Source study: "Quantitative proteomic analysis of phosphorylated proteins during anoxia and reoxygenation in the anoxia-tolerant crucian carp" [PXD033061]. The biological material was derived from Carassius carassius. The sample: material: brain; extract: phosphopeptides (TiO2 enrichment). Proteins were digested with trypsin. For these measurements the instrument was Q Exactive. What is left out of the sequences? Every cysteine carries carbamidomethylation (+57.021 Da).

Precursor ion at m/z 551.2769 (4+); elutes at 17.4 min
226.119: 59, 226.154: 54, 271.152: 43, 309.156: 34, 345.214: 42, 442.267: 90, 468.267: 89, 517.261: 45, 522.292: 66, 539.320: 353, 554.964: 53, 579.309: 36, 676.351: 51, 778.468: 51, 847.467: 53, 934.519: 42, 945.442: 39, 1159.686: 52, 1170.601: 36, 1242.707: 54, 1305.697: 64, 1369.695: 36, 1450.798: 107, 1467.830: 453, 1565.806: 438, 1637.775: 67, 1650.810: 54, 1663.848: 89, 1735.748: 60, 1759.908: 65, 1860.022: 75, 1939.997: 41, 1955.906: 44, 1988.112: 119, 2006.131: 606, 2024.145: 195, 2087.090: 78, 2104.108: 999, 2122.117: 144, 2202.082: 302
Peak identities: 345.214 = y3; 442.267 = y4; 539.320 = y5; 945.442 = y8; 1170.601 = y10; 271.152 = b2; 522.292 = y5-NH3; 847.467 = y8-H3PO4; 468.267 = b4-H3PO4; 934.519 = b8-H3PO4; 1565.806 = b13-H3PO4; 1759.908 = b15-H3PO4; 2202.082 = prec
Leading candidate: RNS(ph)KPQIQPKPQT(ph)PPPTK (fairly high)
PTMs: phosphorylation on S3 and phosphorylation on T13; Molecular formula: C90H154N28O32P2; Precursor mass error: +1.2 ppm; Intensity explained: 31%; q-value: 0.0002; From protein: Synapsin-1 (LOC113054931, A0A6P6KYS6); Location: 531-548; Observed mass: 2201.078 Da